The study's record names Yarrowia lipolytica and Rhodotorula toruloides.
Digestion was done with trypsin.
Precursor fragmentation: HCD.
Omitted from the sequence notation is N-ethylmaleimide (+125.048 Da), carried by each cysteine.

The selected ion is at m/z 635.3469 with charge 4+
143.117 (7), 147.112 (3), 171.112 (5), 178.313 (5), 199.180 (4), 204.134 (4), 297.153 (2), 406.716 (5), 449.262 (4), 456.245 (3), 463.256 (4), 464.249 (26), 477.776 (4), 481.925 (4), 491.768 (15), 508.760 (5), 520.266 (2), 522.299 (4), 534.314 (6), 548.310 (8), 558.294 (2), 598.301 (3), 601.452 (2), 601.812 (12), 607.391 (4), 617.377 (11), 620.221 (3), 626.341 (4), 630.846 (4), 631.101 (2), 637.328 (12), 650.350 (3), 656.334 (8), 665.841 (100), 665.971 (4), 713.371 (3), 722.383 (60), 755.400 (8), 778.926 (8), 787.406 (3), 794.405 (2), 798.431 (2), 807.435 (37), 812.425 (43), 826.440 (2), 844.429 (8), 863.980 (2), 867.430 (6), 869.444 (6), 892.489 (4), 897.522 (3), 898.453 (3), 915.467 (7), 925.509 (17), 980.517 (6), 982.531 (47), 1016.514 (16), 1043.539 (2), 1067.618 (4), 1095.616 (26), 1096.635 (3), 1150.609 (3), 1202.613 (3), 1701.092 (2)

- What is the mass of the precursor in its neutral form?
  (m/z − 1.00728) × 4 = 2537.358 Da.

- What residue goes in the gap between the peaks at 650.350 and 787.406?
  Between the peaks lies a gap of 137.056, matching histidine (H), for which the residue mass is 137.059.

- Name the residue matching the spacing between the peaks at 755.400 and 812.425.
  It works out to 57.025, which fits glycine (G) (residue mass 57.021).

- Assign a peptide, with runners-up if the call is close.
  - ALRGEEVGIGILGASVTAGHSVPYGK, probability 99%

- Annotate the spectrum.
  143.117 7 int GI-CO
147.112 3 y1
171.112 5 int GI
178.313 5 ?
199.180 4 ?
204.134 4 y2
297.153 2 ?
406.716 5 b8++
449.262 4 ?
456.245 3 ?
463.256 4 b9++
464.249 26 y4
477.776 4 ?
481.925 4 y15+++
491.768 15 b10++
508.760 5 y10++
520.266 2 ?
522.299 4 ?
534.314 6 ?
548.310 8 b11++
558.294 2 y11++
598.301 3 ?
601.452 2 ?
601.812 12 y12++
607.391 4 ?
617.377 11 ?
620.221 3 ?
626.341 4 ?
630.846 4 prec-H2O++++
631.101 2 prec-H2O++++ 13C
637.328 12 y13++
650.350 3 y6
656.334 8 b6
665.841 100 y14++
665.971 4 ?
713.371 3 y15-H2O++
722.383 60 y15++
755.400 8 b7
778.926 8 y16++
787.406 3 y7
794.405 2 ?
798.431 2 y17-H2O++
807.435 37 y17++
812.425 43 b8
826.440 2 ?
844.429 8 y8
863.980 2 y18++
867.430 6 ?
869.444 6 ?
892.489 4 y19++
897.522 3 ?
898.453 3 ?
915.467 7 y9
925.509 17 b9
980.517 6 ?
982.531 47 b10
1016.514 16 y10
1043.539 2 ?
1067.618 4 a11
1095.616 26 b11
1096.635 3 ?
1150.609 3 ?
1202.613 3 y12
1701.092 2 ?

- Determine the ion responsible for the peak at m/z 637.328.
  Assignment for m/z 637.328: y13++, i.e. the last 13 residues (ASVTAGHSVPYGK), charge 2+.